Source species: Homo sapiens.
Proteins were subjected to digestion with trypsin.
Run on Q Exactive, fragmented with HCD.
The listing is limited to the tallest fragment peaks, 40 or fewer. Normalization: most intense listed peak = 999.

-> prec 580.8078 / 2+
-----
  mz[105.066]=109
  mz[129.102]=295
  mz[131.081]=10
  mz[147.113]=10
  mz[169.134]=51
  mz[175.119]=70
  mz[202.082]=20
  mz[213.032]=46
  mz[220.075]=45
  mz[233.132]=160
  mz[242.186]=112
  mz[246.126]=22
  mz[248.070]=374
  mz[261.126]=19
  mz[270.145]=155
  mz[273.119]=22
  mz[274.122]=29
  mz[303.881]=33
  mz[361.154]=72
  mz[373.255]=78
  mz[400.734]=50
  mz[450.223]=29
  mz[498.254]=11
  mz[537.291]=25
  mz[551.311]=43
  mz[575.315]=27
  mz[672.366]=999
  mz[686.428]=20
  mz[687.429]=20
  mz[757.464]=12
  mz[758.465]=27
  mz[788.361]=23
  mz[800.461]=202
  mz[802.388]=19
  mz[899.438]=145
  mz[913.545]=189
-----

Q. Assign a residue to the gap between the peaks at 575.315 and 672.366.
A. A difference of 97.051 is observed; it matches proline (P), residue mass 97.053.

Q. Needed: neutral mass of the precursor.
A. The calculation (m/z − 1.00728) × 2 returns 1159.601 Da.

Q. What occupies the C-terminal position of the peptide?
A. That is arginine (R).

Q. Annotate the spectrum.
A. y1 175.119, y3 373.255, y5 575.315, y6 672.366, y7 800.461, y7^2 400.734, y8 913.545, y9^2 537.291, b2 248.070, b3 361.154, b7 788.361, a2 220.075, LK internal 242.186, C(cam)L-28 internal 246.126, C(cam)L internal 274.122, PSDVV internal 498.254

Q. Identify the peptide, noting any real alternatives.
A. SC(cam)LKPSDVVR
Assignment confidence: 99%

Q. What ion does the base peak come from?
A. Assignment for m/z 672.366: y6, i.e. the last 6 residues (PSDVVR), charge 1+.

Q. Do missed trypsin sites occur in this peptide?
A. The peptide contains none.